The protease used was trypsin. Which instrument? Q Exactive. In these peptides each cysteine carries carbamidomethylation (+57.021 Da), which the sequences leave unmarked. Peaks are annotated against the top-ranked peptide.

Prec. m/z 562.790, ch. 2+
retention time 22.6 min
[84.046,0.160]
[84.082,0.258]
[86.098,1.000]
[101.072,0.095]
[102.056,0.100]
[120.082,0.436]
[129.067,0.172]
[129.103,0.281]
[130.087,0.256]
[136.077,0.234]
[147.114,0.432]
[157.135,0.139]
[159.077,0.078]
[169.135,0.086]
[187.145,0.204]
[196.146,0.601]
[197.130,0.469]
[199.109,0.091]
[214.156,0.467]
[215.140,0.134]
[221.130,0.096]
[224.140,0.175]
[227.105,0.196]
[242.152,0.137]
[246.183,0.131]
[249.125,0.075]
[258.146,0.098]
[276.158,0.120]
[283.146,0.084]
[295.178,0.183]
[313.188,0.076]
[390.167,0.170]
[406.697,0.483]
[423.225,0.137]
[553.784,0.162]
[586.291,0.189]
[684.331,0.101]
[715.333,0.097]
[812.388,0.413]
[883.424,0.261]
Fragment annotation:
147.114 y1
276.158 y2
423.225 y3
586.291 y4
715.333 y5
812.388 y6
406.697 y6++
883.424 y7
242.152 b2
313.188 b3
129.103 y1-H2O
130.087 y1-NH3
258.146 y2-H2O
224.140 b2-H2O
295.178 b3-H2O
101.072 a1
214.156 a2
553.784 precursor-H2O++
199.109 internal PE-CO
227.105 internal PE
390.167 internal PEY
84.046 imm(E-H2O)
84.082 imm(K-NH3)
86.098 imm(L/I)
102.056 imm(E)
120.082 imm(F)
136.077 imm(Y)
Proposed peptide: QIAPEYFEK [0.99]
Modified residues: none; Formula: C53H77N11O16; Intensity explained: 74%; Neutral mass: 1123.565 Da